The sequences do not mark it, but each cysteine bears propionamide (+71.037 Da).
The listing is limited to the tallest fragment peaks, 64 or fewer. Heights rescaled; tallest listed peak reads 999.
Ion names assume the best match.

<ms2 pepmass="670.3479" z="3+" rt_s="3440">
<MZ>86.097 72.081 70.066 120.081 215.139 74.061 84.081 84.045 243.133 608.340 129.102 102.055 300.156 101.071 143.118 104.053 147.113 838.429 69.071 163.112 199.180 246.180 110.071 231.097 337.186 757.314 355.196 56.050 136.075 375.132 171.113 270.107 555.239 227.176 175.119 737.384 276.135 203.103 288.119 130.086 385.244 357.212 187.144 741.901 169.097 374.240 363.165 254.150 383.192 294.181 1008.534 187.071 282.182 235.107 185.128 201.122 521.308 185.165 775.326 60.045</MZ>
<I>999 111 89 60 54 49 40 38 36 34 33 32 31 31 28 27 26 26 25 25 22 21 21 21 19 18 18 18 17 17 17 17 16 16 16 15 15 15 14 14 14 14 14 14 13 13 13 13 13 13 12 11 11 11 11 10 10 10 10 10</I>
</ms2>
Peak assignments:
60.045 Imm-S
72.081 Imm-V
74.061 y1++
84.045 Imm-E-H2O
84.081 Imm-K-NH3
86.097 Imm-L/I
101.071 Imm-Q
102.055 a1+
104.053 Imm-M
120.081 Imm-F
129.102 y1-H2O+
130.086 y1-NH3+
143.118 int. IG-CO
147.113 y1+
171.113 int. IG
185.128 int. AI
187.071 b2+
187.144 int. TI-CO
199.180 int. IL-CO
203.103 int. TE-CO
215.139 int. TI
227.176 int. IL
231.097 int. TE
235.107 int. SF
246.180 y2+
270.107 b3-H2O+
276.135 int. FQ
288.119 b3+
357.212 y3-NH3+
363.165 int. SFQ
374.240 y3+
375.132 int. GDMA
383.192 b4-H2O+
385.244 int. LGIT
521.308 y4+
555.239 b6-H2O+
608.340 y5+
737.384 y6+
757.314 b8-H2O+
775.326 b8+
838.429 y7+
1008.534 y9+
Likeliest peptide: EGTIGDMAILGITESFQVK
Posterior probability: 0.99
Mods: none; Elemental formula: C88H145N21O30S; Monoisotopic mass: 2008.0187 Da; Precursor mass error: +1.6 ppm; Share of listed intensity explained: 83%; Bonds covered: 11 of 18; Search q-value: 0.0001; Protein: T-complex protein 1 subunit beta (CCT2, P78371); Position in protein: 482-500; Protein's organism: Homo sapiens

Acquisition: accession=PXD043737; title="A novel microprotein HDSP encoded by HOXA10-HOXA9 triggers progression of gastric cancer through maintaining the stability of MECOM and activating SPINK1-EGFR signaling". Organism: Homo sapiens. The peptides result from digestion with trypsin. Tandem mass spectra were obtained on Q Exactive HF by means of HCD fragmentation.